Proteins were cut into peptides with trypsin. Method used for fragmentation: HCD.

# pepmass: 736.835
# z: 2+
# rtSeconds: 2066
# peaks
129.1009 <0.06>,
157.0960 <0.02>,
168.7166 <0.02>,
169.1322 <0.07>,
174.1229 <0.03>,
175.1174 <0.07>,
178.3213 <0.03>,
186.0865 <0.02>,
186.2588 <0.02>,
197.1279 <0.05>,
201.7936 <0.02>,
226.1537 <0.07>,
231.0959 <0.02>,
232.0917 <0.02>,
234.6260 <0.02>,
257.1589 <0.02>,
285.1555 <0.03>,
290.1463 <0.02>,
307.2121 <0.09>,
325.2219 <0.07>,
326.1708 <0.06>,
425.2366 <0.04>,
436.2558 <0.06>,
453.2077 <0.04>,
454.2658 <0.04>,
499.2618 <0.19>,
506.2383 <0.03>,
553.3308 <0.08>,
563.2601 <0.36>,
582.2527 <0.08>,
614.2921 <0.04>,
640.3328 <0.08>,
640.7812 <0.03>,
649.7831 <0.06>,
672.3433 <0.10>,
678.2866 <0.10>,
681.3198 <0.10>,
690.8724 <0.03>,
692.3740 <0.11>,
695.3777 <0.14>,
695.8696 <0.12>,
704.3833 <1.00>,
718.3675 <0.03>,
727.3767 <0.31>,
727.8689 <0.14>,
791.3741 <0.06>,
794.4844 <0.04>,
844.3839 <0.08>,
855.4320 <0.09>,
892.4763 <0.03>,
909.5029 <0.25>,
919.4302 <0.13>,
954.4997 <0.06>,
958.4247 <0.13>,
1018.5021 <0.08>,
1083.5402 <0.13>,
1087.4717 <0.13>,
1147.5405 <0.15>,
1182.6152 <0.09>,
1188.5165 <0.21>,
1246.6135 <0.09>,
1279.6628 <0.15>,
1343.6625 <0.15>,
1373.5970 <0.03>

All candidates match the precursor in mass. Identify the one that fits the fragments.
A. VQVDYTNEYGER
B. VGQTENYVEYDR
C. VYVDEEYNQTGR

It's B: VGQTENYVEYDR. Series b and y, matched ions: 2 for A, 12 for B and 2 for C.

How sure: 0.99
Explained peaks:
a2: 129.1009
b2: 157.0960
y1: 175.1174
a3: 257.1589
b3: 285.1555
y2: 290.1463
y3: 453.2077
y4: 582.2527
y10-H2O++: 649.7831
y5: 681.3198
y6: 844.3839
y7: 958.4247
y8: 1087.4717
y9: 1188.5165
y11: 1373.5970
Probable second peptide in the scan: KPVEVQLDGPSM(ox)R (2+), giving b2 226.1537, b3 325.2219, b4 454.2658, y4 506.2383, b5 553.3308, y5 563.2601, y6 678.2866, y7 791.3741, b8 909.5029, y8 919.4302, y9 1018.5021, y10 1147.5405, y11 1246.6135, y12 1343.6625